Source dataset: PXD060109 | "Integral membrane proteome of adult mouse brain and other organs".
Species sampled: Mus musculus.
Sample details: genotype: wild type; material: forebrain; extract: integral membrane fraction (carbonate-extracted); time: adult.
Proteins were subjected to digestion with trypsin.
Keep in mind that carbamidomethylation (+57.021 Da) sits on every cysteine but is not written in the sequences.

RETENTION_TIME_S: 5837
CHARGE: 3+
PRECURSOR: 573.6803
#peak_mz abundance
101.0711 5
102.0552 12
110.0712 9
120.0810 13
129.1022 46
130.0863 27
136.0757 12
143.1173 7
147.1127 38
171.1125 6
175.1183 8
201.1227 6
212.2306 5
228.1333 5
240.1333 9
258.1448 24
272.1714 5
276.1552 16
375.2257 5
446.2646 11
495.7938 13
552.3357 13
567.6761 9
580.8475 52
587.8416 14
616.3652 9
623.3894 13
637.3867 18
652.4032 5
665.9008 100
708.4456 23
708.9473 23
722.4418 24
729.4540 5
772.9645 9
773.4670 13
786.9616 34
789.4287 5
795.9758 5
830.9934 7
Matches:
- RPRPIEGLALGLGLEK [99%]
PTMs: none; Formula: C77H135N23O21; Monoisotopic mass: 1718.0203 Da; Share of listed intensity explained: 76%; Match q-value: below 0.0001; Source protein: Voltage-dependent R-type calcium channel subunit alpha-1E (Cacna1e, Q61290); Position in protein: 830-845; Species: Mus musculus; Observed mass: 1718.019 Da; Order taken from the database: R1-E6, G7-A9
Annotated peaks: 665.9008 = b13^2+, 580.8475 = b11^2+, 129.1022 = y1-H2O, 147.1127 = y1, 786.9616 = b15^2+, 130.0863 = y1-NH3, 258.1448 = y2-H2O, 722.4418 = b14^2+, 637.3867 = b12^2+, 276.1552 = y2, 552.3357 = b10^2+, 495.7938 = b9^2+, 773.4670 = y15-H2O^2+ isotope, 102.0552 = immonium E, 446.2646 = y4, 772.9645 = y15-H2O^2+, 616.3652 = y6, 567.6761 = precursor-H2O^3+, 143.1173 = internal GL-CO, 171.1125 = internal GL, 228.1333 = internal GLG, 729.4540 = y7, 375.2257 = b6^2+, 789.4287 = b7-NH3